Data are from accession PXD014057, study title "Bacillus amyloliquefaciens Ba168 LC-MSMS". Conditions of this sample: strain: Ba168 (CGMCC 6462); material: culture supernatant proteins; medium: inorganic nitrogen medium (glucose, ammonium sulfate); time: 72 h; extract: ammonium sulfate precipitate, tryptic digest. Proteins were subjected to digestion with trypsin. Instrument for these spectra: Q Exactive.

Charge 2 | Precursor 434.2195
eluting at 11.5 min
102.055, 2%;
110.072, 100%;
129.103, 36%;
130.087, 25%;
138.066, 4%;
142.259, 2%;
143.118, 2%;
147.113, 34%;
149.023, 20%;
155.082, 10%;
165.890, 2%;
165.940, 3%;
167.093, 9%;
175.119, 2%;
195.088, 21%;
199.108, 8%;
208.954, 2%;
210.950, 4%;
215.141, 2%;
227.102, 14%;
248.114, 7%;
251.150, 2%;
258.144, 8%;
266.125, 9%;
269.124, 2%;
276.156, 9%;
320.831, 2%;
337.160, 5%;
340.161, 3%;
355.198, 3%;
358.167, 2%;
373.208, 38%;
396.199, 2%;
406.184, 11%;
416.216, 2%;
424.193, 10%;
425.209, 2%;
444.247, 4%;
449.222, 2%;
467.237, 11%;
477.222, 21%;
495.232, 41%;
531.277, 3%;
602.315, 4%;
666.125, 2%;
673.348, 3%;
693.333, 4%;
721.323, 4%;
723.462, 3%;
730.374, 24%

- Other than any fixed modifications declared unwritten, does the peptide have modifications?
  None to report.

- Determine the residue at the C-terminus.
  K, lysine.

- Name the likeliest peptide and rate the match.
  1) HGAASAPEK [99%]

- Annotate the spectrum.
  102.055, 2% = imm(E);
110.072, 100% = imm(H);
129.103, 36% = y1-H2O;
130.087, 25% = y1-NH3;
138.066, 4% = ?;
142.259, 2% = ?;
143.118, 2% = ?;
147.113, 34% = y1;
149.023, 20% = ?;
155.082, 10% = ?;
165.890, 2% = ?;
165.940, 3% = ?;
167.093, 9% = a2;
175.119, 2% = ?;
195.088, 21% = b2;
199.108, 8% = internal-PE-CO;
208.954, 2% = ?;
210.950, 4% = ?;
215.141, 2% = ?;
227.102, 14% = internal-PE;
248.114, 7% = ?;
251.150, 2% = ?;
258.144, 8% = y2-H2O;
266.125, 9% = b3;
269.124, 2% = ?;
276.156, 9% = y2;
320.831, 2% = ?;
337.160, 5% = b4;
340.161, 3% = ?;
355.198, 3% = y3-H2O;
358.167, 2% = ?;
373.208, 38% = y3;
396.199, 2% = a5;
406.184, 11% = b5-H2O;
416.216, 2% = ?;
424.193, 10% = b5;
425.209, 2% = ?;
444.247, 4% = y4;
449.222, 2% = ?;
467.237, 11% = a6;
477.222, 21% = b6-H2O;
495.232, 41% = b6;
531.277, 3% = y5;
602.315, 4% = y6;
666.125, 2% = ?;
673.348, 3% = y7;
693.333, 4% = a8;
721.323, 4% = b8;
723.462, 3% = ?;
730.374, 24% = y8